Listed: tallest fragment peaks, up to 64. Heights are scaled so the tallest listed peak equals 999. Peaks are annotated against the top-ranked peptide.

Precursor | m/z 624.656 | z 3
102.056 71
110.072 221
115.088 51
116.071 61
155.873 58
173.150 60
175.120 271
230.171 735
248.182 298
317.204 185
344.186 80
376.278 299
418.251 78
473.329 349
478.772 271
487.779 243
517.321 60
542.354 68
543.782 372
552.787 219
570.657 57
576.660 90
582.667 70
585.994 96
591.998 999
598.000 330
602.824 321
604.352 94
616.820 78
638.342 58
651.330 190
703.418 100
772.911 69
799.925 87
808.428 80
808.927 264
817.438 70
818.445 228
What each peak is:
376.278  y1
473.329  y2
317.204  b1
418.251  b2
517.321  b3
604.352  b4
703.418  b5
818.445  b6
487.779  b7 2+
616.820  b9 2+
542.354  y3-H3PO4
478.772  b7-H2O 2+
543.782  b8-NH3 2+
651.330  b10-H3PO4 2+
591.998  precursor-H3PO4 3+
102.056  Imm-E
230.171  whole tag
Assignment: [TMT6plex]-STVSVDREES[Phospho]PK[TMT6plex]
Probability correct: 0.99
PTMs: a TMT 6/10/11-plex tag on the N-terminus, phosphorylation on S10 and a TMT 6/10/11-plex tag on K12
Molecular formula: C70[13C]8H133N18[15N]2O30P
Theoretical neutral mass: 1870.9443 Da
Matched intensity: 60%
Backbone bonds with an ion: 10 of 11
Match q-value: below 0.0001
Observed mass: 1870.946 Da
Stretches of unproven order: none

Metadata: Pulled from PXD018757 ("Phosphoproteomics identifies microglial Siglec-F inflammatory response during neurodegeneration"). The sample was taken from Mus musculus. Conditions of this sample: method: TMT labelled, phosphopeptide enrichment, LC-MS/MS. Protein cleavage by trypsin. Fragmentation: HCD.